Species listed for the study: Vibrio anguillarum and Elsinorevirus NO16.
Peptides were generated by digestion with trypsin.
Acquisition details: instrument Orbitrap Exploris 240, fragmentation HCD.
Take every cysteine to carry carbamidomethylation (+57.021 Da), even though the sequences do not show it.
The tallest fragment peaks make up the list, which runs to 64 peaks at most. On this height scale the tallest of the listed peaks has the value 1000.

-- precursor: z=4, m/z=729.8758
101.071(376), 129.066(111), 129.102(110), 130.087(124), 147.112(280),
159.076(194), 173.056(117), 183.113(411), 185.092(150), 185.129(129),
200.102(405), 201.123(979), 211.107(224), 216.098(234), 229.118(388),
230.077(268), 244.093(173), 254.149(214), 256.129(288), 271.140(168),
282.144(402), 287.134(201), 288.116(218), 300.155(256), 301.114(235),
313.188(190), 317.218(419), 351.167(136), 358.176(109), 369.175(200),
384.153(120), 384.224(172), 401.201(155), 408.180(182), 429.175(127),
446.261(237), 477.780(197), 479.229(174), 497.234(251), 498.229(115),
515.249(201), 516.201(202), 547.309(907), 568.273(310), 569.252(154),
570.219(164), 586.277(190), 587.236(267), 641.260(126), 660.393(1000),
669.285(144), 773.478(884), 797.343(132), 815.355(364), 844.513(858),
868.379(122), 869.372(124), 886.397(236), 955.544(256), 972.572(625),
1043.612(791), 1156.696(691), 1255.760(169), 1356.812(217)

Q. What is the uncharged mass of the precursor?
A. Taking the proton mass 1.00728 off the m/z and then multiplying by 4 gives 2915.474 Da.

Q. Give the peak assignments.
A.
m/z 660.393: y6
m/z 201.123: a2
m/z 547.309: y5
m/z 773.478: y7
m/z 844.513: y8
m/z 1043.612: y10
m/z 1156.696: y11
m/z 972.572: y9
m/z 317.218: y3
m/z 200.102: int(QA)
m/z 282.144: b3-H2O
m/z 229.118: b2
m/z 101.071: immonium Q
m/z 815.355: b8
m/z 568.273: b6-H2O
m/z 147.112: y1
m/z 230.077: int(ND)
m/z 955.544: y9-NH3
m/z 300.155: b3
m/z 497.234: b5-H2O
m/z 446.261: y4
m/z 886.397: b9
m/z 301.114: int(AND)
m/z 216.098: int(SQ)
m/z 211.107: b2-H2O
m/z 288.116: int(TEG)
m/z 1356.812: y13
m/z 287.134: int(ASQ)
m/z 515.249: b5
m/z 369.175: b4-H2O
m/z 477.780: y9-H2O++
m/z 159.076: int(AS)
m/z 313.188: int(LAQ)
m/z 586.277: b6
m/z 244.093: int(AGD)
m/z 384.224: int(LAQA)
m/z 1255.760: y12
m/z 271.140: int(AQA)
m/z 401.201: int(ITEG)
m/z 569.252: b6-NH3
m/z 797.343: b8-H2O
m/z 185.129: int(LA)
m/z 429.175: int(QAND)
m/z 869.372: b9-NH3
m/z 130.087: y1-NH3
m/z 868.379: b9-H2O
m/z 173.056: int(GD)
m/z 129.066: int(AG)
m/z 129.102: y1-H2O

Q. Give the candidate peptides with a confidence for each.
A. EVASQANDAAGDGTTTATVLAQAIITEGLK, probability 0.99

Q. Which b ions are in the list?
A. b2, b3, b5, b6, b8 and b9.